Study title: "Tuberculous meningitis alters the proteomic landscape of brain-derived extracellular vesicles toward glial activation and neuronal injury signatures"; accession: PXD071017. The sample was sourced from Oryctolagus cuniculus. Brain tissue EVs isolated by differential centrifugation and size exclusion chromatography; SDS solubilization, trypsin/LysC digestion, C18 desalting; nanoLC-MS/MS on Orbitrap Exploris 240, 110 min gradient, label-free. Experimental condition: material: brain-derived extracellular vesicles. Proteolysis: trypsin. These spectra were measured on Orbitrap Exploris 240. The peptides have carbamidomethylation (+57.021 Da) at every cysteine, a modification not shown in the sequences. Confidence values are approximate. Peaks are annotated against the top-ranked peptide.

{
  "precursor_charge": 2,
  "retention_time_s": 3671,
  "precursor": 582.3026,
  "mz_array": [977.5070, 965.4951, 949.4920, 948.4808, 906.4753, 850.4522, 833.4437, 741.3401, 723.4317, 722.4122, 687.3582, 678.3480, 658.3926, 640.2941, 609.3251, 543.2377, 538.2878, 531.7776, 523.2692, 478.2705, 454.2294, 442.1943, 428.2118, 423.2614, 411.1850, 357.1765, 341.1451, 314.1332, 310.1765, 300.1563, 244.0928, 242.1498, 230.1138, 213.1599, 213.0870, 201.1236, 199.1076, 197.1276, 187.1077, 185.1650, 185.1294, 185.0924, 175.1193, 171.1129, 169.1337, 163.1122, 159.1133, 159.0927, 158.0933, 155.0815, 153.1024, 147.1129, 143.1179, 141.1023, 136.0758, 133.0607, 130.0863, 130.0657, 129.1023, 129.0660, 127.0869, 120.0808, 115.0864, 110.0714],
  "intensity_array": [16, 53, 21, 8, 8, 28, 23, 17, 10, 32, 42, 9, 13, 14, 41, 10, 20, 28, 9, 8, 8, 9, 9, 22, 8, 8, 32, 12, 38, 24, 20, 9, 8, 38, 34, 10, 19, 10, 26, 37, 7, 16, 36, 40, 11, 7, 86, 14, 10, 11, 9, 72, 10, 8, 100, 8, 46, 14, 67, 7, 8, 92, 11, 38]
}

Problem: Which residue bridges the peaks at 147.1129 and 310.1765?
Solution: The separation is 163.0636, consistent with tyrosine (Y) at residue mass 163.0633.

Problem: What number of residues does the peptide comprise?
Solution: Its length is 11 residues.

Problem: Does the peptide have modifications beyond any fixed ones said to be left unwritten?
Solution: No, none to report.

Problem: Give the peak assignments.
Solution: [(147.1129, "y1+ +K"), (310.1765, "y2+ +Y"), (423.2614, "y3+ +I"), (722.4122, "y6+ +GLE"), (230.1138, "b3+ +ASA"), (442.1943, "b5+ +DP"), (741.3401, "b8+ +GLE"), (129.1023, "y1-H2O+"), (130.0863, "y1-NH3+"), (300.1563, "int GLE"), (341.1451, "int ADPG"), (136.0758, "immonium Y")]

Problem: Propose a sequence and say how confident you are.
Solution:
#1 ASADPGLEIYK, firm, 98%

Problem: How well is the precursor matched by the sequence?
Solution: The error is +3.1 ppm relative to the theoretical m/z of 582.3008.

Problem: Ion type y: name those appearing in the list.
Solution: y1, y2, y3 and y6.